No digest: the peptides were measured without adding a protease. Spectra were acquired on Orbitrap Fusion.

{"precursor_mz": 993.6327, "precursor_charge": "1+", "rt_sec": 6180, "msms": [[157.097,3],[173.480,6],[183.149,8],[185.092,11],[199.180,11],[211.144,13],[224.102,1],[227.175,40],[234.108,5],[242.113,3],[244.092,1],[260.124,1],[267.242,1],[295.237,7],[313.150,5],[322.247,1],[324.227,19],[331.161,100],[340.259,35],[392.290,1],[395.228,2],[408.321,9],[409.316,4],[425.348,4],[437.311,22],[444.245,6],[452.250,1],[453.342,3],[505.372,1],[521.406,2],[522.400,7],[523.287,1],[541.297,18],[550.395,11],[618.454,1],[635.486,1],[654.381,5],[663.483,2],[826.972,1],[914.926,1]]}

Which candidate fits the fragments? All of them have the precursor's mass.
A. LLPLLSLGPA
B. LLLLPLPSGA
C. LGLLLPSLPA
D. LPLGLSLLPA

The peptide is LLLLPLPSGA (B).

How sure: very strong
Annotation: {"y4": 331.161, "b2": 227.175, "b3": 340.259, "int. LLLP": 437.311, "int. LLP": 324.227, "y6": 541.297, "int. LP": 211.144, "b5": 550.395, "int. PS": 185.092, "a2": 199.180, "int. LP-CO": 183.149, "a5": 522.400, "y5": 444.245, "y4-H2O": 313.150, "y3": 234.108, "y7": 654.381, "a4": 425.348, "b4": 453.342, "int. PSG": 242.113, "int. PS-CO": 157.097, "int. PLPS": 395.228, "b6": 663.483, "a6": 635.486, "y6-H2O": 523.287, "int. PLPSG": 452.250, "int. PSG-H2O": 224.102}